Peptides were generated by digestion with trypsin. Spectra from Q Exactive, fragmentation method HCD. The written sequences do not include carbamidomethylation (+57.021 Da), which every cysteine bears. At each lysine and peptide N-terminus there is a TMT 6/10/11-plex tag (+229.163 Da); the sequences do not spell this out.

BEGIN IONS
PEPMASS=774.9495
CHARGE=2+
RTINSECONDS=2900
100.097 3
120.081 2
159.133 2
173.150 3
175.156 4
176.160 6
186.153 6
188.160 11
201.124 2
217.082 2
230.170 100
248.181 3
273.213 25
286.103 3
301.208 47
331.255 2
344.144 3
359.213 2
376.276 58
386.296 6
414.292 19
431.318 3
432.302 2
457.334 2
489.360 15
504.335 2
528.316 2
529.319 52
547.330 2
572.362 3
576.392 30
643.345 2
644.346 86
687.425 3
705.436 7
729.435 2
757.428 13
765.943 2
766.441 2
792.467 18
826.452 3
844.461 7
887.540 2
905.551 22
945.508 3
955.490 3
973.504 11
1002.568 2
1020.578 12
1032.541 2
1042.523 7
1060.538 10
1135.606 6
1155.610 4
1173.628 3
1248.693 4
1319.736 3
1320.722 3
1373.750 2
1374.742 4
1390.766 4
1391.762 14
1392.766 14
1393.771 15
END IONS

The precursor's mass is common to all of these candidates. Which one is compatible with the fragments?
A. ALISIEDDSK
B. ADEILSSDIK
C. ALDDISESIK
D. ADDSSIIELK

The answer is C, ALDDISESIK.

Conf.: firm, 99%
Identified fragments:
- 201.124: int(IS)
- 217.082: int(SE)
- 230.170: intact tag
- 273.213: a1
- 301.208: b1
- 344.144: int(LDD)
- 376.276: y1
- 386.296: a2
- 414.292: b2
- 489.360: y2
- 529.319: b3
- 576.392: y3
- 644.346: b4
- 687.425: y4-H2O
- 705.436: y4
- 729.435: a5
- 757.428: b5
- 765.943: precursor-H2O++
- 766.441: precursor-NH3++
- 792.467: y5
- 826.452: b6-H2O
- 844.461: b6
- 887.540: y6-H2O
- 905.551: y6
- 945.508: a7
- 955.490: b7-H2O
- 973.504: b7
- 1002.568: y7-H2O
- 1020.578: y7
- 1032.541: a8
- 1042.523: b8-H2O
- 1060.538: b8
- 1135.606: y8
- 1155.610: b9-H2O
- 1173.628: b9
- 1248.693: y9